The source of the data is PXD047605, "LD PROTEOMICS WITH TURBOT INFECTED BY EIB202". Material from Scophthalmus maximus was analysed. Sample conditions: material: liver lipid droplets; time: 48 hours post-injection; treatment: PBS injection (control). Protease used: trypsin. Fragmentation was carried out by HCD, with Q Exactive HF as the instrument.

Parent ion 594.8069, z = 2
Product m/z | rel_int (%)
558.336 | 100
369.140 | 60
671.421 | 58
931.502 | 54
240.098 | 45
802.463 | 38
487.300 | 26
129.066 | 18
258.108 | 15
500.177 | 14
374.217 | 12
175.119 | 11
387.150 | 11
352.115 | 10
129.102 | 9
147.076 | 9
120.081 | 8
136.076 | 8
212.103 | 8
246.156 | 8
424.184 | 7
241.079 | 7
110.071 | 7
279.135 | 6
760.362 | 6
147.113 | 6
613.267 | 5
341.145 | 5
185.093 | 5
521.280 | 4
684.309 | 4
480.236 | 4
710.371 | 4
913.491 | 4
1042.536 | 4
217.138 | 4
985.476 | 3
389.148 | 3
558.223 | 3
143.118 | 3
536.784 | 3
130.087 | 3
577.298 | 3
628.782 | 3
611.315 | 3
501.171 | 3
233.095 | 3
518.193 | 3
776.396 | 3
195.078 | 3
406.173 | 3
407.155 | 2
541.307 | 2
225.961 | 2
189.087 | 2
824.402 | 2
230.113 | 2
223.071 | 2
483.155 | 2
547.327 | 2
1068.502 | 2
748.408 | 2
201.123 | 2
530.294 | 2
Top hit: EQEMIALQAR, probability 0.99
PTMs: none | Elemental formula: C49H85N15O17S | Theoretical neutral mass: 1187.5969 Da | Bonds covered: 8 of 9 | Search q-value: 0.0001 | Observed mass: 1187.599 Da | Order not shown by the fragments: E1-Q2
What each peak is: y5 (558.34), b3-H2O (369.14), y6 (671.42), y8 (931.50), b2-H2O (240.10), y7 (802.46), y4 (487.30), b2 (258.11), b4-H2O (500.18), y3 (374.22), y1 (175.12), b3 (387.15), y2 (246.16), b2-NH3 (241.08), b5-H2O (613.27), y9-H2O++ (521.28), b6-H2O (684.31), y8-H2O (913.49), y9-NH3 (1042.54), internal-QEM (389.15), b4-NH3 (501.17), b4 (518.19), y5-NH3 (541.31), a2 (230.11)